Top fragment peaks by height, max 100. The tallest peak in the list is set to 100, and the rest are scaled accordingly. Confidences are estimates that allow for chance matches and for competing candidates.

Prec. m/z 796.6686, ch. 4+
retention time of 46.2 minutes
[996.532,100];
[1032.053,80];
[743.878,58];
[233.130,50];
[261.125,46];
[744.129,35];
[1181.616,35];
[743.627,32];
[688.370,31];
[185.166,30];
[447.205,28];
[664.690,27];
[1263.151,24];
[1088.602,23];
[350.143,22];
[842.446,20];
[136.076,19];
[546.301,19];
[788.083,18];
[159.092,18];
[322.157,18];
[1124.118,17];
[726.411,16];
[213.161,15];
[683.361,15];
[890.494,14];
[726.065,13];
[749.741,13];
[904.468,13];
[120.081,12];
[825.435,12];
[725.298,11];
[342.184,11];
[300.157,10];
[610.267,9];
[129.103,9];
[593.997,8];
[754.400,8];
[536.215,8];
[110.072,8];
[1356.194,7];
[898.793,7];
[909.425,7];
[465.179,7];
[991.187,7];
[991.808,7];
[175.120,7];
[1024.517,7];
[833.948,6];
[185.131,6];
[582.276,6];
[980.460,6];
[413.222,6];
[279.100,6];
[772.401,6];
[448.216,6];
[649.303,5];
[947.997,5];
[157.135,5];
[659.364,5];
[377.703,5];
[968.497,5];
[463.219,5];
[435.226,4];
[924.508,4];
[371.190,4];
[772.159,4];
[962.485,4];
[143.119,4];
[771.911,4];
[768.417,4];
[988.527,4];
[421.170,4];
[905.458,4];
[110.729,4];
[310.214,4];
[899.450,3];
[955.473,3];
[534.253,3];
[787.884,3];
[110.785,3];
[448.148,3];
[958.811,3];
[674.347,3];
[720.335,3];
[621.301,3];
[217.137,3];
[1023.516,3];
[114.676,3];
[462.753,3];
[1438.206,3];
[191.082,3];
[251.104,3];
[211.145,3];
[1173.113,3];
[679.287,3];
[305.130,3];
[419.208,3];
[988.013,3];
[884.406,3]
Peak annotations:
y1 +R 175.120
y5 546.301
y6 +H 683.361
y6 2+ 342.184
y7 +A 754.400
y7 2+ 377.703
y8 +A 825.435
y8 2+ 413.222
y9 +V 924.508
y9 2+ 462.753
y16 2+ 833.948
y17 2+ +L 890.494
y17 3+ 593.997
y18 2+ +D 947.997
y19 2+ +P 996.532
y19 3+ 664.690
y20 2+ +A 1032.053
y20 3+ 688.370
y21 2+ +I 1088.602
y21 3+ 726.065
y22 2+ +A 1124.118
y22 3+ 749.741
y23 2+ +D 1181.616
y23 3+ 788.083
y24 2+ +Y 1263.151
y24 3+ 842.446
y25 2+ +W 1356.194
y25 3+ 904.468
y26 3+ +Y 958.811
y27 4+ +P 743.627
b2 +VL 213.161
b3 +P 310.214
b5 +YW 659.364
b18 2+ 1024.517
y19-NH3 2+ 988.013
y23-NH3 2+ 1173.113
a2 185.166
internal AI-CO 157.135
internal AI 185.131
internal LP 211.145
internal PY-CO 233.130
internal YD-CO 251.104
internal PY 261.125
internal YD 279.100
internal DAI 300.157
internal PYW 447.205
internal YDAI 463.219
internal WYD 465.179
internal WYDA 536.215
internal PYWY 610.267
internal PYWYD 725.298
immonium H 110.072
immonium Y 136.076
immonium W 159.092
y27 4+ 13C 743.878
y27 4+ 13C2 744.129
Plausible peptides: {"VLPYWYDAIAPDLMAGRDVLVAAHGNSLR": "99%"}
PTMs: none
Theoretical neutral mass: 3182.6335 Da
Mass error: +3.7 ppm
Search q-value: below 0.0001
Organism: Nitratidesulfovibrio vulgaris
Neutral mass: 3182.645 Da
Order not fixed by the main ion series: V1-L2, M14-D18, V19-L20, G25-L28

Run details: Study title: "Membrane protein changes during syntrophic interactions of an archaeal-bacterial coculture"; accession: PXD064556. Species in the dataset: Nitratidesulfovibrio vulgaris str. Hildenborough and Methanococcus maripaludis S2. The peptides result from digestion with trypsin. Fragmentation by HCD; spectra measured on Orbitrap Exploris 480.